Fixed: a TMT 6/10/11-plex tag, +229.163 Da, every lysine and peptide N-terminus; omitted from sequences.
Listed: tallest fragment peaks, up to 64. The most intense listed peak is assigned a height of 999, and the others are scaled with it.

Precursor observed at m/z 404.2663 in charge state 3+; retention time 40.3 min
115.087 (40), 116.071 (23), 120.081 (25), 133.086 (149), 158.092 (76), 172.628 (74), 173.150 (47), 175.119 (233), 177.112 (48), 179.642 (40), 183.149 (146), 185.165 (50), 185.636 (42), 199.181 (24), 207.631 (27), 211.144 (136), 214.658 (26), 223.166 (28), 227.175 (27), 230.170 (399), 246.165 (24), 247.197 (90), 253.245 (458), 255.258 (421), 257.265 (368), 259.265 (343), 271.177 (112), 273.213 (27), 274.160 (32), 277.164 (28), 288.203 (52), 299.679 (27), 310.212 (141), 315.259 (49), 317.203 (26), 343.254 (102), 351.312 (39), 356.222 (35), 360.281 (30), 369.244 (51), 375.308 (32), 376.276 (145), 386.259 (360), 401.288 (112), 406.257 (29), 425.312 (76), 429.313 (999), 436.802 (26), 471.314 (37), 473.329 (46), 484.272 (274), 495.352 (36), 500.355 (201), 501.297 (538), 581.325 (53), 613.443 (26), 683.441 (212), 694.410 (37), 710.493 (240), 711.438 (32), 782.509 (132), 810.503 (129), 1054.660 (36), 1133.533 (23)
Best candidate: RDPIVILR
Confidence in the match: 0.99
Formula: C52[13C]4H100N15[15N]O13
Mass error: +0.9 ppm
Bonds covered: 6 of 7
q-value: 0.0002
Precursor neutral mass: 1209.777 Da
Order not shown by the fragments: R1-D2
Labelled peaks:
b(2): 501.297
cleaved tag: 230.170
b(2)-NH3: 484.272
y(6): 710.493
y(1): 175.119
a(4): 683.441
y(4): 500.355
internal-PIV: 310.212
a(5): 782.509
b(5): 810.503
y(3): 401.288
y(2)-NH3: 271.177
y(1)-NH3: 158.092
b(3)-NH3: 581.325
y(2): 288.203
b(4)-NH3: 694.410
b(4)^2+: 356.222
b(4): 711.438
b(3)^2+: 299.679
y(5): 613.443

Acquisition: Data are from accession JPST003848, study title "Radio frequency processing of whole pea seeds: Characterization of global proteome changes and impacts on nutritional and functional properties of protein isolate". The biological material was derived from Lathyrus oleraceus subsp. oleraceus. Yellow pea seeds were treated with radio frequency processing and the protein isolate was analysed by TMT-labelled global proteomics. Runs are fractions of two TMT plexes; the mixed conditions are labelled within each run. Conditions of this sample: material: seed protein isolate. Proteolysis was carried out with trypsin. Acquired on Q Exactive.